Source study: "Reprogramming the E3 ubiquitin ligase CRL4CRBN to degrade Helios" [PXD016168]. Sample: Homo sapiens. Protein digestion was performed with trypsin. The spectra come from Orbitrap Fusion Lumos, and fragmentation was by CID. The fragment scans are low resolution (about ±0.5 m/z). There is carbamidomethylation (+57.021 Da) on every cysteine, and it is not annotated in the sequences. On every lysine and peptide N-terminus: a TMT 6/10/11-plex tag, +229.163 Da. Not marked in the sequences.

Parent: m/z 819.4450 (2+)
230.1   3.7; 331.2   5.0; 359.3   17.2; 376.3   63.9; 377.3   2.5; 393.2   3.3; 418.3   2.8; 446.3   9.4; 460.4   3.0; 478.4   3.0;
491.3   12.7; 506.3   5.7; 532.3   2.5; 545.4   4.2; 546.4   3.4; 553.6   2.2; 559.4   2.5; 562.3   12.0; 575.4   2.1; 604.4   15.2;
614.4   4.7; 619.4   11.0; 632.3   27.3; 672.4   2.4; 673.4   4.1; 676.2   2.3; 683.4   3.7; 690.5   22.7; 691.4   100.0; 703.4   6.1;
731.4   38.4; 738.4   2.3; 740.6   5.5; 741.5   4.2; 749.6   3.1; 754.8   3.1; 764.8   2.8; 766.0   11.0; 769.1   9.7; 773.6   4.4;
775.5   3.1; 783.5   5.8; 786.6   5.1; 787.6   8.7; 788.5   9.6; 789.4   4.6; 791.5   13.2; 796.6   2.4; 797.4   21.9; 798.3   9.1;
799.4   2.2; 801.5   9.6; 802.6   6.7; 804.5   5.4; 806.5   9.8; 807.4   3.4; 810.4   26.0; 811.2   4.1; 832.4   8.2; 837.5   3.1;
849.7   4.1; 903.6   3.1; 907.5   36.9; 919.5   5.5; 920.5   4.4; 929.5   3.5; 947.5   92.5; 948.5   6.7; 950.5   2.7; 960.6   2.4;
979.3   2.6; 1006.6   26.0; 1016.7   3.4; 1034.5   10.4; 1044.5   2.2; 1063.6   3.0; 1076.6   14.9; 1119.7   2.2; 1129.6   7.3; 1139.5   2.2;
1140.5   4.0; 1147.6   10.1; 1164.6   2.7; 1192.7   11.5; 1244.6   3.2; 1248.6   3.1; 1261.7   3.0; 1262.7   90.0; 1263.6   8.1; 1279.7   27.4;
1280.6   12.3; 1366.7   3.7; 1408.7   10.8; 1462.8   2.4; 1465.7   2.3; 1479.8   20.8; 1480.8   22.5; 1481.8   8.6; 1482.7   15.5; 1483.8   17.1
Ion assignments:
- 376.3: y1 +K
- 491.3: y2 +D
- 604.4: y3 +I
- 691.4: y4 +S
- 806.5: y5 +D
- 907.5: y6 +T
- 1006.6: y7 +V
- 1192.7: y8 +W
- 1279.7: y9 +S
- 446.3: b2 +ES
- 632.3: b3 +W
- 731.4: b4 +V
- 832.4: b5 +T
- 947.5: b6 +D
- 1034.5: b7 +S
- 1147.6: b8 +I
- 1262.7: b9 +D
- 673.4: y4-H2O
- 788.5: y5-H2O
- 1261.7: y9-H2O
- 614.4: b3-H2O
- 929.5: b6-H2O
- 1129.6: b8-H2O
- 1244.6: b9-H2O
- 331.2: a1
- 418.3: a2
- 703.4: a4
- 804.5: a5
- 919.5: a6
- 359.3: b1 or y1-NH3
- 810.4: precursor-H2O++
- 377.3: y1 13C
- 807.4: y5 13C
- 948.5: b6 13C
- 1263.6: b9 13C
- 1280.6: y9 13C
First choice: ESWVTDSIDK
Est. probability: 99%
Share of listed intensity explained: 65% | Organism: Homo sapiens | Stretches of unproven order: none